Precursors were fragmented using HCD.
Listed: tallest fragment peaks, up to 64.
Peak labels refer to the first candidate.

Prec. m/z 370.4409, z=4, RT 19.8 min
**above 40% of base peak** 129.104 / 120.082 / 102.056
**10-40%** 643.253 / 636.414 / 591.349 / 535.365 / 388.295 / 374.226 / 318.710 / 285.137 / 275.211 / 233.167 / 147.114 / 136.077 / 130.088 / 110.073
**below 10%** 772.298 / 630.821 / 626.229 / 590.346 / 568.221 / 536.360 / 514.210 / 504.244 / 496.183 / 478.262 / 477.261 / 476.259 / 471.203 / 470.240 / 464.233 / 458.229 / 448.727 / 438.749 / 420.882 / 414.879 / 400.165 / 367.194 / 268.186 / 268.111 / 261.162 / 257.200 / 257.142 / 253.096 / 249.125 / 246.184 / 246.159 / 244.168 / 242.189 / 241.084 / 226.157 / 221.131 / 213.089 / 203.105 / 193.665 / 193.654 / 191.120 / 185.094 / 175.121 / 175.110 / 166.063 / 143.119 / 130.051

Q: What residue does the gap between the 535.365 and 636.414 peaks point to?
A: Delta = 101.049; match: threonine (T) (residue mass 101.048).

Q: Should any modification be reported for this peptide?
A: Negative.

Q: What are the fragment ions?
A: {"y1 +K": 147.114, "y2 +K": 275.211, "y3 +L": 388.295, "y4 +F": 535.365, "y4++": 268.186, "y5 +T": 636.414, "y5++": 318.710, "y10++": 630.821, "y10+++": 420.882, "b4": 471.203, "y1-H2O": 129.104, "y1-NH3": 130.088, "y2-H2O": 257.200, "y6-H2O++": 374.226, "y7-H2O++": 438.749, "b5-NH3": 568.221, "a2": 191.120, "int TF-CO": 221.131, "int FL-CO": 233.167, "int LK": 242.189, "int TF": 249.125, "int HD": 253.096, "int FH-CO": 257.142, "int FL": 261.162, "int FH": 285.137, "int FHD": 400.165, "int HDNE": 496.183, "int FHDN": 514.210, "imm E": 102.056, "imm H": 110.073, "imm F": 120.082}

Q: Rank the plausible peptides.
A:
* AFHDNEETFLKK: 99%

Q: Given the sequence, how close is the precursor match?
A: By calculation the m/z is 370.4373, which means an error of +9.7 ppm.

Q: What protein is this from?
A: Albumin (ALB, P02768), residues 150 to 161.